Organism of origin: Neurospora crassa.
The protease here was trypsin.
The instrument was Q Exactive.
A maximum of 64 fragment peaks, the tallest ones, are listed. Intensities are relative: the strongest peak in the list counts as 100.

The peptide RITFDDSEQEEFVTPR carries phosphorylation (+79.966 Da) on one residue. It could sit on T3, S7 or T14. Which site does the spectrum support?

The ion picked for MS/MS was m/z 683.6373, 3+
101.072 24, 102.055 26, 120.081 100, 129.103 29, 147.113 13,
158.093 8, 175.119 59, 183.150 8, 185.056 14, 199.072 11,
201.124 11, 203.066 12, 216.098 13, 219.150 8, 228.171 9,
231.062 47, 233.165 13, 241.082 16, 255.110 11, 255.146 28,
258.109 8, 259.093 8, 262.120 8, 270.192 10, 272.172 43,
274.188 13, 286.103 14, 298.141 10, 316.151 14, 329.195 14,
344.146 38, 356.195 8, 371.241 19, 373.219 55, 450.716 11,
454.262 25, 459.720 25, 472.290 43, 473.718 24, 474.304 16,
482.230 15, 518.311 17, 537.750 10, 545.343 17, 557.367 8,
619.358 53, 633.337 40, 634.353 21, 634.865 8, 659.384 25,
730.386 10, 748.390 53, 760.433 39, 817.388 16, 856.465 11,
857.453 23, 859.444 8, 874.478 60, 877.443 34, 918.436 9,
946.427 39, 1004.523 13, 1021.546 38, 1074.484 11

A fit to b3 at 371.241, b4 at 518.311 and b5 at 633.337 is obtained with S7 and not with T3. Ion evidence (y3 at 373.219, y4 at 472.290 and y5 at 619.358) fits S7, not T14. Position of the modification: S7. Written out: RITFDDS[+79.9663]EQEEFVTPR.

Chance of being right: 0.99
Peak identities: 175.12 = y1 | 272.17 = y2 | 373.22 = y3 | 472.29 = y4 | 619.36 = y5 | 877.44 = y7 | 270.19 = b2 | 371.24 = b3 | 518.31 = b4 | 633.34 = b5 | 158.09 = y1-NH3 | 255.15 = y2-NH3 | 356.20 = y3-NH3 | 730.39 = y6-H2O | 817.39 = b7-H3PO4 | 946.43 = b8-H3PO4 | 473.72 = b8-H3PO4(2+) | 1074.48 = b9-H3PO4 | 537.75 = b9-H3PO4(2+) | 201.12 = internal VT | 203.07 = internal DD-CO | 231.06 = internal DD | 241.08 = internal EE-H2O | 258.11 = internal EQ | 259.09 = internal EE | 101.07 = imm(Q) | 102.06 = imm(E) | 120.08 = imm(F)